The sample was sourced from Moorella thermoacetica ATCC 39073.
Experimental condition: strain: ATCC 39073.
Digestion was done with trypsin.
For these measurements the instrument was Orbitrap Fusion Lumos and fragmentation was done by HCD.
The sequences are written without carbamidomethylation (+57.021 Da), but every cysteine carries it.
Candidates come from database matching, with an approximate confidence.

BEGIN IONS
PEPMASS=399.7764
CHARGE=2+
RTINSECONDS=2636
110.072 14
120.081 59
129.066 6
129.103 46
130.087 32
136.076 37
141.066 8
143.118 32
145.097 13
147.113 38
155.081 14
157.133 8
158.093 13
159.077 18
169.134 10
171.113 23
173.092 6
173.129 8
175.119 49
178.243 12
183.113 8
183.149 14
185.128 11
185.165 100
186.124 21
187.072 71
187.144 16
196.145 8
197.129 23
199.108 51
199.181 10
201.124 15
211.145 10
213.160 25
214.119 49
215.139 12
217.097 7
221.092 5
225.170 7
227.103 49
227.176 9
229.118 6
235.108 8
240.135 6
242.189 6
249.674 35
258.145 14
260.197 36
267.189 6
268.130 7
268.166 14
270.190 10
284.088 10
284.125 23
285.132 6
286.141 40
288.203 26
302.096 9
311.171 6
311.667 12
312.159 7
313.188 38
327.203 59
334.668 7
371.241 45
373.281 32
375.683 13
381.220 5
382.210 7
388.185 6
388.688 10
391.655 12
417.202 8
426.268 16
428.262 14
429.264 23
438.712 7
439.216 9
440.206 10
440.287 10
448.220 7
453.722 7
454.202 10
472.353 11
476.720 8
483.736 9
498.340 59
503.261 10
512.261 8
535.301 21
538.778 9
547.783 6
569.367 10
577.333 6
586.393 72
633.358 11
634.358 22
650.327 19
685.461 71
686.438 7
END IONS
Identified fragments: [(129.103, "y1-H2O"), (130.087, "y1-NH3"), (147.113, "y1"), (185.165, "a2"), (213.160, "b2"), (242.189, "y2-H2O"), (260.197, "y2"), (313.188, "internal-VNV"), (327.203, "b3"), (373.281, "y3"), (426.268, "b4"), (440.287, "internal-NVLL"), (472.353, "y4"), (569.367, "y5-NH3"), (586.393, "y5"), (685.461, "y6")]
Suggested sequence: IVNVLLK, near certain
PTMs: none
Chemical formula: C38H71N9O9
Calculated monoisotopic mass: 797.5375 Da
Error: +1.0 ppm
Explained intensity: 31%
From protein: AAA ATPase (Moth_0291, Q2RLR4)
Residues: 207-213
Taxon: Moorella thermoacetica
Neutral mass: 797.538 Da